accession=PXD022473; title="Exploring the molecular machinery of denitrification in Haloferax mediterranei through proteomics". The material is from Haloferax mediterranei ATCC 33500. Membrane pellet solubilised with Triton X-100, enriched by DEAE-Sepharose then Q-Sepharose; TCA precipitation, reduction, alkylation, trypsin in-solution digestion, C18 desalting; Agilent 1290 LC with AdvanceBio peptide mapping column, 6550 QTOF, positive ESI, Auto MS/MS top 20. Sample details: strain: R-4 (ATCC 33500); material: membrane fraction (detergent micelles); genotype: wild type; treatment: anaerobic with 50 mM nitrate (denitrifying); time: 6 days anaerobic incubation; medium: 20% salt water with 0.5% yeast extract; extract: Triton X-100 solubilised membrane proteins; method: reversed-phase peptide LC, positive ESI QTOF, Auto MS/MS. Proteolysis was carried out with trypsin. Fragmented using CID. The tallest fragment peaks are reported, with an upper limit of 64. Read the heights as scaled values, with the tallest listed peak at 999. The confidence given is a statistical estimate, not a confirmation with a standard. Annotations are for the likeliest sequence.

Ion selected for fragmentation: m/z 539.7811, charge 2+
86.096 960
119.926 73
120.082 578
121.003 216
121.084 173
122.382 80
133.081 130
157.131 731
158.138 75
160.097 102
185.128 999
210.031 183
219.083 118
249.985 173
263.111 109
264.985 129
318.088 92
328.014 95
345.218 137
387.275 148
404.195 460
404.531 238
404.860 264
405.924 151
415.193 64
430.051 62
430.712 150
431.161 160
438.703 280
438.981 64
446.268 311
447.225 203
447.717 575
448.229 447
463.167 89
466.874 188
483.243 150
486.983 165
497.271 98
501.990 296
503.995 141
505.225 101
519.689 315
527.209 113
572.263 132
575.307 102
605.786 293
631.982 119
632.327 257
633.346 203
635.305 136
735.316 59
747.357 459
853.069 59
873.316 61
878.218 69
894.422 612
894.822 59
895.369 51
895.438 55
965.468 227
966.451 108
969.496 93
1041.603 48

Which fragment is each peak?
- y3+, 345.22
- y4+, 446.27
- y5+, 575.31
- y6+, 632.33
- y7+, 747.36
- y8+, 894.42
- y8++, 447.72
- y9+, 965.47
- y9++, 483.24
- b2+, 185.13
- b4+, 447.23
- y8-H2O++, 438.70
- a2+, 157.13
- L/I immonium, 86.10
- F immonium, 120.08

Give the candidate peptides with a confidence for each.
LAFDGETAVR (99%)

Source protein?
Membrane protein (HFX_1538, I3R4T5), residues 422 to 431.

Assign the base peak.
m/z 185.128 is due to b2+, that is, the first 2 residues (LA), charge 1+.

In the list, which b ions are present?
b2 and b4.

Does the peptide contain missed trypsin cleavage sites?
No missed cleavages.